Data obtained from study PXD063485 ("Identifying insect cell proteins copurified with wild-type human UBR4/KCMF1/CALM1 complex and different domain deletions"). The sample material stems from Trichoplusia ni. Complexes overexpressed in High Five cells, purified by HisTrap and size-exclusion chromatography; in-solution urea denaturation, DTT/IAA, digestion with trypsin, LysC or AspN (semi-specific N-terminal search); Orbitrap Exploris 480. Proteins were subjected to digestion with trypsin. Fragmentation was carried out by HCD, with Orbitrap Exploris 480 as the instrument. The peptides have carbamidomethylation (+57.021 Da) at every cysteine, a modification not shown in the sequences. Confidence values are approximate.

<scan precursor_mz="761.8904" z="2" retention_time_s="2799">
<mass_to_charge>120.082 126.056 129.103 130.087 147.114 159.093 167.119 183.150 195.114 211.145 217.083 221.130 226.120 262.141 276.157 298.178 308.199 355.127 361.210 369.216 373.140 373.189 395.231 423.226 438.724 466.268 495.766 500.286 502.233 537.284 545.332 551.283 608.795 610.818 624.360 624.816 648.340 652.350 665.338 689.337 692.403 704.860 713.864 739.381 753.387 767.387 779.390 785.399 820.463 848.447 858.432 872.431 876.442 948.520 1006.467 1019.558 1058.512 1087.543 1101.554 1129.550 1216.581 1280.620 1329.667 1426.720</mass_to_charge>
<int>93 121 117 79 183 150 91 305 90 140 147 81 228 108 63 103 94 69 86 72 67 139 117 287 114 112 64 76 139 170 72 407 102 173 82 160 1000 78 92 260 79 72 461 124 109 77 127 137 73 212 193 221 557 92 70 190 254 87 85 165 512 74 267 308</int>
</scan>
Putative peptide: TDSSLAQQFAIVDK
Chance of being right: 90%
PTMs: none | Explained intensity: 14% | Bond coverage: 9 of 13 | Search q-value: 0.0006 | Stretches of unproven order: T1-D2, S3-L5, A10-I11
Annotated peaks: 120.082: imm F; 129.103: y1-H2O; 130.087: y1-NH3; 147.114: y1; 217.083: b2; 262.141: y2; 361.210: y3; 373.140: b4-H2O; 545.332: y5; 692.403: y6; 753.387: precursor-NH3^2; 820.463: y7; 948.520: y8; 1019.558: y9